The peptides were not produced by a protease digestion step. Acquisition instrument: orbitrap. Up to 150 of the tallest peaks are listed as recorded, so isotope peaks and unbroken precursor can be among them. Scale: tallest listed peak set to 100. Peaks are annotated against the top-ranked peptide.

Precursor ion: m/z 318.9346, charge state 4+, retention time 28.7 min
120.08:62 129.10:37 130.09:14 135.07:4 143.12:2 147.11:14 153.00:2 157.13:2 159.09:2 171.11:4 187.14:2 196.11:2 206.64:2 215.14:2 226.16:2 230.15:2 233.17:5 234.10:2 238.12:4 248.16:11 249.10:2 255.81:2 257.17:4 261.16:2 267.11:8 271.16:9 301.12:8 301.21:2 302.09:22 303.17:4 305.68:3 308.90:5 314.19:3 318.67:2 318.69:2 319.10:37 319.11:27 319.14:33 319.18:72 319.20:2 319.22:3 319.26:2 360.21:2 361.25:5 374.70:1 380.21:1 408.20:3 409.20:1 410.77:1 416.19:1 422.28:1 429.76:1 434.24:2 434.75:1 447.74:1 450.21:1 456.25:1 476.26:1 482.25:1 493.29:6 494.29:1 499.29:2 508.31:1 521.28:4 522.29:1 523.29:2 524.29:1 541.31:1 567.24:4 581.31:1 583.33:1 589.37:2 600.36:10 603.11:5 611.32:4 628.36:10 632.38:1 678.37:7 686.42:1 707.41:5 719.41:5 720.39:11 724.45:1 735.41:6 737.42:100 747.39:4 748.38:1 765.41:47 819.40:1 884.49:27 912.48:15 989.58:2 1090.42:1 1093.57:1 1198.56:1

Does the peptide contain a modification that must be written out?
The answer is no.

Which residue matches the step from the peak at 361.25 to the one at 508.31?
The peaks are 147.06 apart, matching phenylalanine (F) with residue mass 147.07.

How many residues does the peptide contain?
Residue count: 10.

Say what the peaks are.
147.11 = y1+ | 248.16 = y2+ | 361.25 = y3+ | 508.31 = y4+ | 206.64 = b3++ | 271.16 = b4++ | 628.36 = b5+ | 765.41 = b6+ | 255.81 = b6+++ | 912.48 = b7+ | 129.10 = y1-H2O+ | 130.09 = y1-NH3+ | 230.15 = y2-H2O+ | 314.19 = y5-H2O++ | 305.68 = b5-H2O++ | 374.70 = b6-NH3++ | 447.74 = b7-H2O++ | 600.36 = a5+ | 737.42 = a6+ | 884.49 = a7+ | 120.08 = Imm-F

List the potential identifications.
{"RVRESHFLTK": "near certain"}

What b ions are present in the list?
b3, b4, b5, b6 and b7.